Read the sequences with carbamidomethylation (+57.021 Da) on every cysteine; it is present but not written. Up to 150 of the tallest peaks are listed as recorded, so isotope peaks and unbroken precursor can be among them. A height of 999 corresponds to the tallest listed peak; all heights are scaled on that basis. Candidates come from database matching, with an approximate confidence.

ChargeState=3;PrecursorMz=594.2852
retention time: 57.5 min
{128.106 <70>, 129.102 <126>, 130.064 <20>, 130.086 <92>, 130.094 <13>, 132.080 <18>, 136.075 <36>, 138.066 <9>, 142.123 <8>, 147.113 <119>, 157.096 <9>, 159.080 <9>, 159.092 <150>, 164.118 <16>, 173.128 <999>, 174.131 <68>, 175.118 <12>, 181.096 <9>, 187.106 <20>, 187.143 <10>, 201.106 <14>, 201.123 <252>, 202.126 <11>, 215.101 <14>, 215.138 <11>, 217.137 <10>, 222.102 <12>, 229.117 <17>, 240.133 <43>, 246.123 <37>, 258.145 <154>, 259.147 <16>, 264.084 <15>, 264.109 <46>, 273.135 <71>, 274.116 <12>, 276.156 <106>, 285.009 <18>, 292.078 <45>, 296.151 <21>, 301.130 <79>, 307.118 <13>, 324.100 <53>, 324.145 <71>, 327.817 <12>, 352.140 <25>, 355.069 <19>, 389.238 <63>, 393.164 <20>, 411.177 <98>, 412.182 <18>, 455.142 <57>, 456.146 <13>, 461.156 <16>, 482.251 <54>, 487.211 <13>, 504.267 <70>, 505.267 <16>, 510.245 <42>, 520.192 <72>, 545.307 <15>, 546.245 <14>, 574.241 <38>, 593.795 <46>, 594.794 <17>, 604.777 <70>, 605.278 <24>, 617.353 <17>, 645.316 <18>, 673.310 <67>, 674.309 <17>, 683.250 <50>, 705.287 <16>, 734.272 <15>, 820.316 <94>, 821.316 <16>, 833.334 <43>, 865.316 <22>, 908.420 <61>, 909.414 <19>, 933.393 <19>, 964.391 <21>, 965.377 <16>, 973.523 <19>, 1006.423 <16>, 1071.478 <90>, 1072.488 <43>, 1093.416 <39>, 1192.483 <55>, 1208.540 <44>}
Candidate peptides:
1. SLVSWHYCMIDIEK	0.99
Monoisotopic mass: 1779.8324 Da | Bond coverage: 9 of 13 | From protein: Desmoplakin (DSP, P15924) | Location: 546-559 | Order not fixed by the main ion series: S1-L2, V3-W5, C8-M9
Explained peaks: 147.113 = y1 | 276.156 = y2 | 389.238 = y3 | 504.267 = y4 | 617.353 = y5 | 908.420 = y7 | 1071.478 = y8 | 1208.540 = y9 | 604.777 = y9^2 | 201.123 = b2 | 129.102 = y1-H2O | 130.086 = y1-NH3 | 258.145 = y2-H2O | 173.128 = a2 | 187.106 = int. VS | 229.117 = int. ID | 246.123 = int. SW-CO | 264.084 = int. CM-CO | 273.135 = int. HY-CO | 274.116 = int. SW | 292.078 = int. CM | 296.151 = int. WH-CO | 301.130 = int. HY | 324.100 = int. YC | 324.145 = int. WH | 393.164 = int. SWH-H2O | 411.177 = int. SWH | 455.142 = int. YCM | 487.211 = int. WHY | 510.245 = int. VSWH | 520.192 = int. CMID | 574.241 = int. SWHY | 136.075 = Y immonium | 159.092 = W immonium | 174.131 = a2 13C | 202.126 = b2 13C | 259.147 = y2-H2O 13C | 412.182 = int. SWH 13C | 456.146 = int. YCM 13C | 505.267 = y4 13C | 605.278 = y9^2 13C | 1072.488 = y8 13C

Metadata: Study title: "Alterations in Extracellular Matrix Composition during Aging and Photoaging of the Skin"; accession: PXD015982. Organism: Homo sapiens. Sample details: material: skin, hip. Peptides were generated by digestion with trypsin. For these measurements the instrument was LTQ Orbitrap Velos.